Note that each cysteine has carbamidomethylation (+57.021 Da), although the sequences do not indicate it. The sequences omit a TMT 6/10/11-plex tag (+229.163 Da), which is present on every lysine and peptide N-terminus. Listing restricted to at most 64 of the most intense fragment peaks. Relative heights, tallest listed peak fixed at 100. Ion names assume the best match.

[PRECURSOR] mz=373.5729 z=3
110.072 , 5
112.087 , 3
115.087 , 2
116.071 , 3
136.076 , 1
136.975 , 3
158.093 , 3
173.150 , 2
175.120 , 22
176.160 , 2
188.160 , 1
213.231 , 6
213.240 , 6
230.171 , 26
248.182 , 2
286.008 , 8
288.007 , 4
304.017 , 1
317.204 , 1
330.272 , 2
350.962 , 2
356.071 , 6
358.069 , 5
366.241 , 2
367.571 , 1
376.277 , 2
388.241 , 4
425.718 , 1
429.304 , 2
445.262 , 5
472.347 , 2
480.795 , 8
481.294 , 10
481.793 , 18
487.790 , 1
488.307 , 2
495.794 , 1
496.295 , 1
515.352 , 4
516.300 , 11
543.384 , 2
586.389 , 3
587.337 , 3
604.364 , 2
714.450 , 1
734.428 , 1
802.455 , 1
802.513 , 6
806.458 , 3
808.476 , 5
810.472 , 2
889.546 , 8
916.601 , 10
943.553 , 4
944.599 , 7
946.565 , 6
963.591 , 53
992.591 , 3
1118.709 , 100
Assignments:
| m/z | ion |
|---|---|
| 112.087 | imm(R-NH3) |
| 158.093 | y1-NH3+ |
| 175.120 | y1+ |
| 230.171 | intact tag |
| 317.204 | b1+ |
| 366.241 | y5++ |
| 367.571 | prec-H2O+++ |
| 388.241 | b2+ |
| 445.262 | b3+ |
| 488.307 | a4+ |
| 515.352 | y2-NH3+ |
| 516.300 | b4+ |
| 586.389 | y3-NH3+ |
| 587.337 | b5+ |
| 714.450 | y5-NH3+ |
| 802.513 | y6+ |
| 916.601 | a6+ |
| 944.599 | b6+ |
| 1118.709 | prec+ |
Peptide matches:
1. SAGAAKR (near certain, 98%)
Monoisotopic mass: 1117.6973 Da; Error: -0.4 ppm; Cleavages seen: 6 of 6; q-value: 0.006; Observed mass: 1117.697 Da; Order not shown by the fragments: none

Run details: Sample source (organism): Homo sapiens. Sample details: material: esophageal biopsy; multiplexed: Barrett's esophagus, paired adjacent normal and non-Barrett's control biopsies. enzyme=trypsin. Spectra from Q Exactive HF-X. Fragment peaks have been charge-reduced to 1+ wherever their charge could be determined.